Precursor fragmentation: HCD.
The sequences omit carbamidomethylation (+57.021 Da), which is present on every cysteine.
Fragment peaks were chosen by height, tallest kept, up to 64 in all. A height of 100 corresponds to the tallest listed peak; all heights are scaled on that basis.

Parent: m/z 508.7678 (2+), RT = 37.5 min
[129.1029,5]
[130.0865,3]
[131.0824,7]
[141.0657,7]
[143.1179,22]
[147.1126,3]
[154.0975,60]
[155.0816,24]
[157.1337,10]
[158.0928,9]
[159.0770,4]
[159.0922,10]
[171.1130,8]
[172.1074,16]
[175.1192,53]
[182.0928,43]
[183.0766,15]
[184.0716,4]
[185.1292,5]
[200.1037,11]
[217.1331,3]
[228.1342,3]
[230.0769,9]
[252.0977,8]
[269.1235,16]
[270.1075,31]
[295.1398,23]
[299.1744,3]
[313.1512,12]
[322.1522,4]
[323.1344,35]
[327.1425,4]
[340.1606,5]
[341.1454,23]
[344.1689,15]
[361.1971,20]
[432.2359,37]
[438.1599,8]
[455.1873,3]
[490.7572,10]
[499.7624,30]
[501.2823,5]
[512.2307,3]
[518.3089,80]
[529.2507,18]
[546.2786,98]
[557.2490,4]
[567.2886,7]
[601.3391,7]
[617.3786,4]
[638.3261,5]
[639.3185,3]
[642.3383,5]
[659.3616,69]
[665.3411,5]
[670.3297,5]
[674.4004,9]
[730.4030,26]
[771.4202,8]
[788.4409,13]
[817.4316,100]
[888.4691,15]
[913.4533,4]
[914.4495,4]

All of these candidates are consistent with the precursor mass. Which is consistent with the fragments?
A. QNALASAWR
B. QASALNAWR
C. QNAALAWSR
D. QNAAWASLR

B

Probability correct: 0.99
Labelled peaks:
817.43	y7
546.28	y4
659.36	y5
175.12	y1
182.09	b2-H2O
432.24	y3
270.11	b3-NH3
499.76	precursor-H2O 2+
730.40	y6
341.15	b4-NH3
361.20	y2
529.25	y4-NH3
172.11	a2
269.12	b3-H2O
344.17	y2-NH3
183.08	b2-NH3
888.47	y8
200.10	b2
159.09	imm W
157.13	internal-AL-CO
158.09	y1-NH3
567.29	b6-H2O
141.07	internal-AS-H2O
131.08	internal-AS-CO
642.34	y5-NH3
638.33	b7-H2O
185.13	internal-AL
340.16	b4-H2O
159.08	internal-AS
228.13	internal-LN